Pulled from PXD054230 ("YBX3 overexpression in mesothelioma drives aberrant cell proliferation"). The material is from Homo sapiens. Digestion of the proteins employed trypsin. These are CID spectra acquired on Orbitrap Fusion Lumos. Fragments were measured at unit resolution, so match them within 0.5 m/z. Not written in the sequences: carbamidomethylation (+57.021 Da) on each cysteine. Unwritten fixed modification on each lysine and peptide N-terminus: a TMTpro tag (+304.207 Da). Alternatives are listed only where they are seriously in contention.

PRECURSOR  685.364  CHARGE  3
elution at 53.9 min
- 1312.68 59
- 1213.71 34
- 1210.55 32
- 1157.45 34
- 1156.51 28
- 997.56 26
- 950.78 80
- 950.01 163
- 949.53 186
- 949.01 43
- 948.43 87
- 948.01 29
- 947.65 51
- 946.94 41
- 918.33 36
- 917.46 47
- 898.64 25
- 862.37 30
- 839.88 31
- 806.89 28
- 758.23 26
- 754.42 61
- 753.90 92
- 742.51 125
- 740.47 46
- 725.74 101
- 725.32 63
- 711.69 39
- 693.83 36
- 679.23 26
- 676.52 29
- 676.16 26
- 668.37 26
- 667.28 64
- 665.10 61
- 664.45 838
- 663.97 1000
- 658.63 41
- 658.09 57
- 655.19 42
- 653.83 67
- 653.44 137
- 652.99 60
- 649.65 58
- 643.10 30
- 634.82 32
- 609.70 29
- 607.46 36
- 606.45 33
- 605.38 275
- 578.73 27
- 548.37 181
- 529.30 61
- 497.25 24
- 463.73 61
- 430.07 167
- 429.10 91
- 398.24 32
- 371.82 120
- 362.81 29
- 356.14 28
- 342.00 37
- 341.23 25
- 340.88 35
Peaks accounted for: y2 +PK (548.37); y3 +G (605.38); y4 +H (742.51); y4^2 (371.82); y6 +GV (898.64); y7 +V (997.56); b7^2 (529.30); b8 +V (1156.51); b9 +G (1213.71); b9^2 (607.46); b10 +V (1312.68); b11^2 +H (725.74); b12^2 +G (753.90); y3 iso1 (606.45)
Peptide matches:
1. AGTNM[+15.9949]MMVGVHGPK: 70%
2. AGTNMM[+15.9949]MVGVHGPK: 25%
3. AGTNMMM[+15.9949]VGVHGPK: 5%
Protein match: Filamin-C (FLNC, Q14315); Location: 2663-2676; Protein's organism: Homo sapiens